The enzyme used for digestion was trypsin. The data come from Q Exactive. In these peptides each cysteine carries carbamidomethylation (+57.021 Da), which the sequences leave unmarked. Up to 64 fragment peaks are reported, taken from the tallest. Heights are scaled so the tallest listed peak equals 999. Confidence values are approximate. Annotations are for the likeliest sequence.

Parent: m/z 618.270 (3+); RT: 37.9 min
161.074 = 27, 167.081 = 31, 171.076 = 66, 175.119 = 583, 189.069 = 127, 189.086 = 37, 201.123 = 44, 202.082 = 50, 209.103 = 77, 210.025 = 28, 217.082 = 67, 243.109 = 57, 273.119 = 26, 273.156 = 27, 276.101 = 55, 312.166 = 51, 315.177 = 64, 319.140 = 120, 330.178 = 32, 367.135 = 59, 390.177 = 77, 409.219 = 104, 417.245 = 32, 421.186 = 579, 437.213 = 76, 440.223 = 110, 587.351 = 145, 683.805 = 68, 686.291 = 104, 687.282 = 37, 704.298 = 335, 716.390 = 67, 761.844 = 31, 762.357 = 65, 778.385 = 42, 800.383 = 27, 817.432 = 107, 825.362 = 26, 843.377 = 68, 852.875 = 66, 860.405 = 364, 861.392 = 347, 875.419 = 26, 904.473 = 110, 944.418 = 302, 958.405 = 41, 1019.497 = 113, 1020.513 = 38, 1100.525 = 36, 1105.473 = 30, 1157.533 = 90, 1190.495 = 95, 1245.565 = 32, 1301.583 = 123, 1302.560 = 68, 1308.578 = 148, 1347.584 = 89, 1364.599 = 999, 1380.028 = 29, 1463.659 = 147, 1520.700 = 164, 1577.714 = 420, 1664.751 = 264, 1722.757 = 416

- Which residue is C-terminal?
  Arginine (R).

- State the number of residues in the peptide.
  18 residues.

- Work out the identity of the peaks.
  175.119 = y1, 421.186 = y3, 704.298 = y6, 860.405 = y7, 1364.599 = y12, 1463.659 = y13, 1520.700 = y14, 1577.714 = y15, 1664.751 = y16, 861.392 = y17^2, 189.069 = b2, 276.101 = b3, 273.119 = y2-NH3, 686.291 = y6-H2O, 687.282 = y6-NH3, 843.377 = y7-NH3, 958.405 = y8-NH3, 1105.473 = y9-NH3, 1347.584 = y12-NH3, 852.875 = y17-NH3^2, 161.074 = a2, 202.082 = internal GSG, 243.109 = internal GGQ, 390.177 = internal GGQF, 440.223 = internal DRPA

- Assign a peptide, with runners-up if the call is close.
  MGSGGVGGQFDRPADMDR
Probability correct: 0.90

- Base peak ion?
  The ion y12 gives the peak at m/z 1364.599; it corresponds to the last 12 residues (GGQFDRPADMDR), charge 1+.